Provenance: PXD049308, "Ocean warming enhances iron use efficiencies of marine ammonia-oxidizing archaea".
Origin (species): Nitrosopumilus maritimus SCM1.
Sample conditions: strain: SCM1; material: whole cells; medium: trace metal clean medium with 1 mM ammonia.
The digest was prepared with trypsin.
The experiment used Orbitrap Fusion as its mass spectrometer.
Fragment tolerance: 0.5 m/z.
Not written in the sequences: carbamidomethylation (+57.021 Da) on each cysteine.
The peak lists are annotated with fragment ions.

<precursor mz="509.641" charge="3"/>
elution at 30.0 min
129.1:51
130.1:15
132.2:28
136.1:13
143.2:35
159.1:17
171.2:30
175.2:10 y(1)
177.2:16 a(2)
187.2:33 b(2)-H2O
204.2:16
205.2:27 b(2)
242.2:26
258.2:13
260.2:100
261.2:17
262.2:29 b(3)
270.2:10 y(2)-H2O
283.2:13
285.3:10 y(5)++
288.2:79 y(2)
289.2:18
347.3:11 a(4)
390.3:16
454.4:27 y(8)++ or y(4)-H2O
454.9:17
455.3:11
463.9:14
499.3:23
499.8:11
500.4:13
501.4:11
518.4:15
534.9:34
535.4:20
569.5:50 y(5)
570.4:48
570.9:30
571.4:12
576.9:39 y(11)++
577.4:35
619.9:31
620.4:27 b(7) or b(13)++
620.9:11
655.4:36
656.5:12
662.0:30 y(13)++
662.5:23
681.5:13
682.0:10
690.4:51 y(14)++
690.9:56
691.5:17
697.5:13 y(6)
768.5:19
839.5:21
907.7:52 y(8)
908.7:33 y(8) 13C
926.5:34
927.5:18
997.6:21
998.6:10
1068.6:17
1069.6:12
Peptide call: FGGLSGTPIKPIALR
Posterior probability: 99%
Chemical formula: C71H119N19O18
Monoisotopic mass: 1525.8980 Da
Share of listed intensity explained: 34%
Protein match: Dihydroorotate dehydrogenase (pyrD, A9A3M4)
Species: Nitrosopumilus maritimus
Observed mass: 1525.901 Da